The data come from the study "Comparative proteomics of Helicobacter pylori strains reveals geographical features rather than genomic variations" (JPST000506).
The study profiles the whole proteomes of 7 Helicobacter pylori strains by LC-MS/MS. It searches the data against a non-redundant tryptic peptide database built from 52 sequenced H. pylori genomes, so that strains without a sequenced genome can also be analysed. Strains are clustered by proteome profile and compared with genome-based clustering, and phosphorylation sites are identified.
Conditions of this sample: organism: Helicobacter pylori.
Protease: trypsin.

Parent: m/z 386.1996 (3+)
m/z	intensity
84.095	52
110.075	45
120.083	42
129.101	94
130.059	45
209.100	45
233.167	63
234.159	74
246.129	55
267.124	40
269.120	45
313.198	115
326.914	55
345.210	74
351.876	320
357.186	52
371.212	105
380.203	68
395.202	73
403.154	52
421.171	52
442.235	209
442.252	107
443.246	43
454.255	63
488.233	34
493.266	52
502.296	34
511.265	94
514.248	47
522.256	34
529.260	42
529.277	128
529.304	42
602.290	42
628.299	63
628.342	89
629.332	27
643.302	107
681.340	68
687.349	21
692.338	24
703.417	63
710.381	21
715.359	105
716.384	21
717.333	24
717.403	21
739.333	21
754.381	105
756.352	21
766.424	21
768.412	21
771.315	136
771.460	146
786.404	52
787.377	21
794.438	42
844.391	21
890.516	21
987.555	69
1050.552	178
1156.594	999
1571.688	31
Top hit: (+57.02)-RVESWAHSK
Est. probability: 60%
Runners-up: nothing close
Assignments: 129.101 = y1-18; 313.198 = b2; 380.203 = precursor-18(3+); 442.235 = b3; 511.265 = b4-18; 529.277 = b4; 715.359 = b5; 786.404 = b6; 844.391 = y7; 1156.594 = precursor